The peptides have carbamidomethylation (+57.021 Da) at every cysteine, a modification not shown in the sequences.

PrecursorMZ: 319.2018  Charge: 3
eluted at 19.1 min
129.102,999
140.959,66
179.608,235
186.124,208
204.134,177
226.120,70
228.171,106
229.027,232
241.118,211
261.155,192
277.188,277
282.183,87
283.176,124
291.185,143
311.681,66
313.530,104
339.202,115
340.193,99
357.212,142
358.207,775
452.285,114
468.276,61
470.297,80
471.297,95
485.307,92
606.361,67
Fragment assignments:
y2 +KG 204.134
y3 +G 261.155
y4 +P 358.207
y4 2+ 179.608
y5 +L 471.297
b3 +KEV 357.212
b4 +K 485.307
y2-H2O 186.124
b2-NH3 241.118
b3-H2O 339.202
b4-NH3 468.276
b5-NH3 2+ 291.185
precursor-NH3 3+ 313.530
internal VK 228.171
internal PGK 283.176
internal EVKL 470.297
Top candidate: KEVKLPGKG
Reliability: 0.99
Next best: none close
PTMs: none
Formula: C43H78N12O12
Calculated mass: 954.5862 Da
Precursor mass error: -2.8 ppm
Intensity explained: 58%
Backbone bonds with an ion: 5 of 8
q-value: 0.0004
Order not shown by the fragments: K1-V3, K8-G9

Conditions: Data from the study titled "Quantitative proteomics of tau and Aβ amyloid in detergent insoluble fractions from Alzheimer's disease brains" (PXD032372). The sample was sourced from Homo sapiens. Recorded for this sample: material: frontal cortex; clinical group: Alzheimer's disease. Proteolytic enzyme: Lys-N. Precursors were fragmented using HCD; instrument: Orbitrap Eclipse.